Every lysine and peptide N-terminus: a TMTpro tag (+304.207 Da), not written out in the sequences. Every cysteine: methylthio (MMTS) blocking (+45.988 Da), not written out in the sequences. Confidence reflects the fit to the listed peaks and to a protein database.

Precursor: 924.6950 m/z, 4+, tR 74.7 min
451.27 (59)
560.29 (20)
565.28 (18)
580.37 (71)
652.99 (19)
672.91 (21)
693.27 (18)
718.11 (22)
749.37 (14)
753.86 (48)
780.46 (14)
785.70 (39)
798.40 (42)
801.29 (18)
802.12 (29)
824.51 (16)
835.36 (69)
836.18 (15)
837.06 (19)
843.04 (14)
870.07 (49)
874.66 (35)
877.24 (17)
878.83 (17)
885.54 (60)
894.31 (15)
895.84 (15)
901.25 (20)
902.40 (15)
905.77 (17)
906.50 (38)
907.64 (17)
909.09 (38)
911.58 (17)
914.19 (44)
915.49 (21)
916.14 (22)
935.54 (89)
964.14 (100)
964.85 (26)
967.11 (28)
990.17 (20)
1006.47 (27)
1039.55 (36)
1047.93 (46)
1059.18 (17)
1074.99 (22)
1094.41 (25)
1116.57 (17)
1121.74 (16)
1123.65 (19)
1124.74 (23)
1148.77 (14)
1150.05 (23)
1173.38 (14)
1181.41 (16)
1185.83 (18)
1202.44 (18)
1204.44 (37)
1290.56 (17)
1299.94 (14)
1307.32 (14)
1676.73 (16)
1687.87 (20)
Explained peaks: y1 +K at 451.27 | y2 +E at 580.37 | y4 +SM at 798.40 | y5 +L at 911.58 | y12 2+ at 837.06 | y13 2+ +P at 885.54 | y14 2+ +G at 914.19 | b5 at 874.66 | b11 2+ at 753.86 | b12 2+ +Y at 835.36 | b13 2+ +S at 878.83 | b14 2+ +I at 935.54 | b15 2+ +G at 964.14 | b17 2+ +PA at 1047.93 | b20 2+ +PSQ at 1204.44 | y4-H2O at 780.46
Sequences that fit:
- N[Deamidated]SMHVDMADEAYSIGPAPSQQSYLSMEK | 60%
Measured neutral mass: 3694.751 Da

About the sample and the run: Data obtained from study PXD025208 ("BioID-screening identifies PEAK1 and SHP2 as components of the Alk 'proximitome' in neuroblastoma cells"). The sample under study is from Homo sapiens. The sample: strain: neuroblastoma cell line expressing inducible ALK-BirA*; material: cells; extract: streptavidin pull-down of biotinylated proteins. Protein cleavage by trypsin. How were the spectra acquired? On Orbitrap Fusion Lumos, using CID. The fragment scans are low resolution (about ±0.5 m/z).